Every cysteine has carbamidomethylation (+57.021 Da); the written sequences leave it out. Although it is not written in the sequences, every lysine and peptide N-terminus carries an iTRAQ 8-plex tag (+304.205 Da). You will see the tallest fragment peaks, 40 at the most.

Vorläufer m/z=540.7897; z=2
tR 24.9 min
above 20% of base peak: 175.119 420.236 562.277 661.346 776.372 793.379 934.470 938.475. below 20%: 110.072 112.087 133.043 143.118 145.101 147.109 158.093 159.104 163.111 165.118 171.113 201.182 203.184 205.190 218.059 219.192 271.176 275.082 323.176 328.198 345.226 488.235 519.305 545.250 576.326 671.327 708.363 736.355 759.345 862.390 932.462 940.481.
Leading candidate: DVGCGLR
Posterior probability: 99%
PTMs: only the fixed ones; Chemical formula: C37[13C]7H77N14[15N]O14S; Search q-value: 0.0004; Precursor neutral mass: 1079.565 Da; Order not shown by the fragments: none
Annotation: 661.346 -> y6; 420.236 -> b1; 175.119 -> y1; 562.277 -> y5; 793.379 -> b5; 158.093 -> y1-NH3; 576.326 -> b3; 519.305 -> b2; 133.043 -> imm(C(cam)); 328.198 -> y3-NH3; 488.235 -> y4-NH3; 545.250 -> y5-NH3; 112.087 -> imm(R-NH3); 345.226 -> y3; 143.118 -> GL-CO internal; 736.355 -> b4; 218.059 -> GC internal; 171.113 -> GL internal; 275.082 -> GCG internal; 271.176 -> y2-NH3; 708.363 -> a4

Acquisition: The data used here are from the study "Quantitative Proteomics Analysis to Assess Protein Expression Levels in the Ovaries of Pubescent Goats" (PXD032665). Sample organism: Capra hircus. Recorded for this sample: strain: Anhui white goat; material: ovary; itraq mix: prepubertal and pubertal ovaries. Proteolytic enzyme: trypsin. Spectra from Q Exactive HF.